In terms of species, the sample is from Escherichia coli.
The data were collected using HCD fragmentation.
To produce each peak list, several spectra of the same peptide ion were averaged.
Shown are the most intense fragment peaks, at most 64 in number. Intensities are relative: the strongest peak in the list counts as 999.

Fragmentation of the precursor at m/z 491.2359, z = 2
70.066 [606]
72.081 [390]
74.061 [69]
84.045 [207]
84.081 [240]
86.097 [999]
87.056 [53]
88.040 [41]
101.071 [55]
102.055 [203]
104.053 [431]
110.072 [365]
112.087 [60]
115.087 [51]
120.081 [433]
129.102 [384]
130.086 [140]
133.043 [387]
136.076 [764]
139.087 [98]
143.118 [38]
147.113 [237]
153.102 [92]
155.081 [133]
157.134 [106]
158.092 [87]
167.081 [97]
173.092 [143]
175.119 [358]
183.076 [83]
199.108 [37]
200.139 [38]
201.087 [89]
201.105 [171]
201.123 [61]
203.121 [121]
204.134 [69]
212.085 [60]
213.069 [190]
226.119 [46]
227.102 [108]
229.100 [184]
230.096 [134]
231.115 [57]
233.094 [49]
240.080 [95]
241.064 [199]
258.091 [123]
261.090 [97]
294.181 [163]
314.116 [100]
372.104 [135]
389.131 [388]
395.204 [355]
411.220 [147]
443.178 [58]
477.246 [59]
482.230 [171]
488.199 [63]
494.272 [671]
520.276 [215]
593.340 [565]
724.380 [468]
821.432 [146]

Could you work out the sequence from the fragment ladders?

For precursor m/z 491.2359 and charge 2+: neutral mass 980.457 Da.

y series, read from the C-terminus, starting from water plus a proton (19.018):
y1 175.119: +156.101 = R
y3 395.204: +220.085 = a mass that would fit G + Y
y4 494.272: +99.068 = V
y5 593.340: +99.068 = V
y6 724.380: +131.040 = M
y7 821.432: +97.052 = P
Interval from the last y ion to the full peptide (MH+): 160.03 = a mass that would fit C + G

b fragments, read from the N-terminus, starting with one proton (1.007):
b2 258.091: +257.084 = a mass that would fit E + Q
b3 389.131: +131.040 = M
b4 488.199: +99.068 = V

Putting the steps together: {160.03}PMVV{220.085}R. This is not a full sequence.

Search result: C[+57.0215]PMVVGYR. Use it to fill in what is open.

C[+57.0215] accounts for the 160.03 gap (calc. 160.031).
GY accounts for the 220.085 gap (calc. 220.085).
Peptide mass: 980.457 Da (calculated).

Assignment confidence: almost certain
Labelled peaks: 136.076 imm(Y), 494.272 y4, 70.066 imm(P), 593.340 y5, 724.380 y6, 104.053 imm(M), 72.081 imm(V), 389.131 b3, 133.043 a1, 175.119 y1, 395.204 y3, 229.100 internal PM, 201.105 internal PM-CO, 482.230 precursor-H2O++, 411.220 y7++, 821.432 y7, 230.096 a2, 258.091 b2, 203.121 internal MV-CO, 240.080 b2-H2O, 158.092 y1-NH3, 488.199 b4, 112.087 imm(R-NH3), 477.246 y4-NH3, 231.115 internal MV